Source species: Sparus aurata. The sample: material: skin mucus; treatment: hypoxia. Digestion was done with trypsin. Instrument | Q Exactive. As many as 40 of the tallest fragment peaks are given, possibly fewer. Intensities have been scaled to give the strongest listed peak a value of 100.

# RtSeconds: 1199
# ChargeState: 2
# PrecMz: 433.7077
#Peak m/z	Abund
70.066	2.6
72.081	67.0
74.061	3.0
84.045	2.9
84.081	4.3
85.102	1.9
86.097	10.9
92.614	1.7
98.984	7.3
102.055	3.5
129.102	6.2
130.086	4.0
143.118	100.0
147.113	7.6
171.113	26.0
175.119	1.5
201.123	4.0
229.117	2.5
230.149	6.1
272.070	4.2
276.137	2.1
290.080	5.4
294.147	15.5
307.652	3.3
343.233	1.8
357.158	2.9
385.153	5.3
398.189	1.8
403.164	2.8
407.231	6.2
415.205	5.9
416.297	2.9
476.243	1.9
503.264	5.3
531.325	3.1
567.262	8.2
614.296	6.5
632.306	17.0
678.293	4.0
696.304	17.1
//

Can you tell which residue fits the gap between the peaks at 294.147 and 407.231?
Between the peaks lies a gap of 113.084, matching leucine or isoleucine (L/I), for which the residue mass is 113.084.

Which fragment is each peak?
y1 (147.113) | y2 (294.147) | y3 (407.231) | y4 (567.262) | y5 (696.304) | y6++ (398.189) | b2 (171.113) | y1-H2O (129.102) | y1-NH3 (130.086) | y2-CH4SO (230.149) | y2-H2O (276.137) | y3-CH4SO (343.233) | y4-CH4SO (503.264) | y5-CH4SO (632.306) | y5-H2O (678.293) | a2 (143.118) | internal VE-CO (201.123) | internal VE (229.117) | internal EC[Carbamidomethyl]-H2O (272.070) | internal EC[Carbamidomethyl] (290.080) | internal EC[Carbamidomethyl]I-H2O (385.153) | internal EC[Carbamidomethyl]I (403.164) | immonium V (72.081) | immonium E-H2O (84.045) | immonium K-NH3 (84.081) | immonium L/I (86.097) | immonium E (102.055)

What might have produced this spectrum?
AVEC[Carbamidomethyl]IM[Oxidation]K
Confidence: 0.99

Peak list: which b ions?
b2.

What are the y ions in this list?
y1, y2, y3, y4, y5 and y6.